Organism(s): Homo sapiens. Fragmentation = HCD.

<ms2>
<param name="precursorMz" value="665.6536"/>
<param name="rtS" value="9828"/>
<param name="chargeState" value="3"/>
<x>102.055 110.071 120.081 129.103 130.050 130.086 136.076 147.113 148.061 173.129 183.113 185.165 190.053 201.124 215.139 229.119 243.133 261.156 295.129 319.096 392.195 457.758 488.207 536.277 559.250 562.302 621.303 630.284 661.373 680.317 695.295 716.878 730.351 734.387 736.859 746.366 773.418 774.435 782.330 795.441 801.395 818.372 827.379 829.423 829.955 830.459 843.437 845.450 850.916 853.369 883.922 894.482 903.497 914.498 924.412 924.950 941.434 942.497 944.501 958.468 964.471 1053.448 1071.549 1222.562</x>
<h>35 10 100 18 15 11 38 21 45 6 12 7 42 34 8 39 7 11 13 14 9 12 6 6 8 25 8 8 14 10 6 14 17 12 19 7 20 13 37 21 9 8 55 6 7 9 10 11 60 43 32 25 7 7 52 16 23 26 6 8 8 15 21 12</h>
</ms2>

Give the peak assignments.
148.06 y1, 295.13 y2, 695.30 y5, 782.33 y6, 853.37 y7, 924.41 y8, 1053.45 y9, 827.38 y14 2+, 883.92 y15 2+, 941.43 y16 2+, 229.12 b2, 795.44 b7, 942.50 b8, 1071.55 b9, 536.28 b9 2+, 850.92 b15 2+, 130.05 y1-H2O, 818.37 y14-H2O 2+, 201.12 a2, 488.21 SRED internal, 730.35 PREAFE internal, 102.06 imm. E, 120.08 imm. F

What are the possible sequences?
LDLPREAFEAASREDFE (99%)

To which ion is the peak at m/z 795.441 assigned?
At m/z 795.441 the ion is b7, which denotes the first 7 residues (LDLPREA), charge 1+.

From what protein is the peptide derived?
Beta-ureidopropionase (UPB1, Q9UBR1), residues 37 to 53.

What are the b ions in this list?
b2, b7, b8, b9 and b15.

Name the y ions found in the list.
y1, y2, y5, y6, y7, y8, y9, y14, y15 and y16.